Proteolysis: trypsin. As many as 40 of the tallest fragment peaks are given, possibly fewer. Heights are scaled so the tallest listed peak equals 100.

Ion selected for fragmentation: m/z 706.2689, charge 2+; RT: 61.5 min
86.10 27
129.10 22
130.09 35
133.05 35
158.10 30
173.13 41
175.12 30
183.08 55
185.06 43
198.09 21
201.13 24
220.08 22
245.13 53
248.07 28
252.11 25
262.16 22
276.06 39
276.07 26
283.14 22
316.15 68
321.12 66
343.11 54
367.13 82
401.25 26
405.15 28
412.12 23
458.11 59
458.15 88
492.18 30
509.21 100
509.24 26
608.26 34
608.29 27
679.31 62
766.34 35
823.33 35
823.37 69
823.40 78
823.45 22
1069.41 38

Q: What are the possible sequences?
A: [-17.0265]-QAC[+57.0215]DMGSAVSC[+57.0215]SR (near certain, 99%)

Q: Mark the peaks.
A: y4 (509.21) | y5 (608.29) | y6 (679.31) | y7 (766.34) | y8 (823.37) | y10 (1069.41) | b2 (183.08) | b3 (343.11) | y2-17 (245.13) | y3-17 (405.15) | y4-17 (492.18)

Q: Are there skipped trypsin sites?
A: Zero missed sites.

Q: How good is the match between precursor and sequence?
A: Calculated m/z 706.2736 implies an error of -6.6 ppm.